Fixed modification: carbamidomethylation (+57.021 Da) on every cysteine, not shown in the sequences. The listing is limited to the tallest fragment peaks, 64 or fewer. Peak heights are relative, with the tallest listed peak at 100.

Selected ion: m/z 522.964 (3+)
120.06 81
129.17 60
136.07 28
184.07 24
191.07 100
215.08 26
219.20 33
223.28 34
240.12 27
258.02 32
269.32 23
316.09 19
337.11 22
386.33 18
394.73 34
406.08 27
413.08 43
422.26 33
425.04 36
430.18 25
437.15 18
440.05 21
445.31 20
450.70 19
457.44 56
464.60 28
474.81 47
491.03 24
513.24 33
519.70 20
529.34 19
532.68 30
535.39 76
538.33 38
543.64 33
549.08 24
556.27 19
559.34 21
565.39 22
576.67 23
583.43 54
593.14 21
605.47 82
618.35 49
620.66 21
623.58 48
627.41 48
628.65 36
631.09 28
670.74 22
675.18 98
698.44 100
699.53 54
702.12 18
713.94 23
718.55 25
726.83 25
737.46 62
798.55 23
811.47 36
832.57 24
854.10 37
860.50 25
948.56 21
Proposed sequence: AFISVTHLAPQVQR
Confidence in the match: 99%
Competing matches: none
Modified residues: none; Elemental formula: C71H115N21O19; Calculated mass: 1565.8678 Da; From protein: Transmembrane protein (TGME49_253370, S8GTD8); Protein positions: 720-733; Order not fixed by the main ion series: A1-F2, S4-T6, V12-R14
Annotation:
191.07 a2
698.44 y6
675.18 y12++
120.06 imm. F
699.53 y6 iso1
583.43 b11++
618.35 y11++
627.41 y5
474.81 y8++
811.47 y7
219.20 b2
948.56 y8
519.70 b10++

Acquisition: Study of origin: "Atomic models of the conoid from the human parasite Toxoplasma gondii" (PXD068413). Sample origin: Toxoplasma gondii. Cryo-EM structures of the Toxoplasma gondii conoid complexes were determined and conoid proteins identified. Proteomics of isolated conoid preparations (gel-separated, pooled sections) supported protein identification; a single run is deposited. Protein cleavage by trypsin. These spectra were measured on Orbitrap Eclipse. Expect fragment mass errors of up to 0.5 m/z.